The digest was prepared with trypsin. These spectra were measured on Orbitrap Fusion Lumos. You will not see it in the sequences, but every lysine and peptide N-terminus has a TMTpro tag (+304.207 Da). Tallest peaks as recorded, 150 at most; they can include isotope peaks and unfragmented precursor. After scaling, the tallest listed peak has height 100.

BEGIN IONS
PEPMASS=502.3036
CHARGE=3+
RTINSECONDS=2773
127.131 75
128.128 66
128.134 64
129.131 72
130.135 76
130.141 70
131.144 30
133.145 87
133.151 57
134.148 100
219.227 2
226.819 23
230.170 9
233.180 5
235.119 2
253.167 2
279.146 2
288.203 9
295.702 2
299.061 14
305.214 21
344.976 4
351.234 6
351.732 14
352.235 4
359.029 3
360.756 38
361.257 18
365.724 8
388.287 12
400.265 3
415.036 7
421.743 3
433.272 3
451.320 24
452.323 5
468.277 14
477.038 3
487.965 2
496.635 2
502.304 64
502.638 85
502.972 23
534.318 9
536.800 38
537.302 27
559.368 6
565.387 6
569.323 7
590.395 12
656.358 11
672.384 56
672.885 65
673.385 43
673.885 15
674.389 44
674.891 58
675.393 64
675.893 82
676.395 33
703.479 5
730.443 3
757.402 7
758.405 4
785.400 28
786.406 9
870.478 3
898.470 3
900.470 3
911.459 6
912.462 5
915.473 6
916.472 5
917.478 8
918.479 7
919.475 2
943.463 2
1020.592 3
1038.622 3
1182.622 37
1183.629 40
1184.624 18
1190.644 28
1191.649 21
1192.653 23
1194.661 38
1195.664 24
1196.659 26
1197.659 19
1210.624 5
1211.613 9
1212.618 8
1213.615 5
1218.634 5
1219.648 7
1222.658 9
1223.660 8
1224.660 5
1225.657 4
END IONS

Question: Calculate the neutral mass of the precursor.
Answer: Take the m/z, subtract 1.00728, multiply what remains by 3, and you get 1503.889 Da.

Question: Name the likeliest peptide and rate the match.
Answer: YTSELRK
P(correct): 98%

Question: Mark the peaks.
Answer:
ion	m/z
reporter	127.131
reporter	128.128
reporter	128.134
reporter	129.131
reporter	130.135
reporter	130.141
reporter	131.144
reporter	133.145
reporter	133.151
reporter	134.148
y2-NH3 2+	295.702
whole tag	305.214
y3 2+	360.756
y3 2+ isotope	361.257
y1	451.320
y1 isotope	452.323
b1	468.277
prec 3+	502.304
prec 3+ isotope	502.638
prec 3+ 2nd isotope	502.972
b2	569.323
y2-NH3	590.395
b3	656.358
y3-NH3	703.479
a4	757.402
a4 isotope	758.405
b4	785.400
b4 isotope	786.406
y6-NH3	1020.592

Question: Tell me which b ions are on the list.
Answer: b1, b2, b3 and b4.

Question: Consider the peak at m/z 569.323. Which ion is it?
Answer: m/z 569.323 is labelled b2, which refers to the first 2 residues (YT), charge 1+.

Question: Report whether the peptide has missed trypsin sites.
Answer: No cut occurred after R6, so the count is 1.

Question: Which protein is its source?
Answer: FHA domain-containing protein (Bd0474, Q6MQJ2), residues 610 to 616.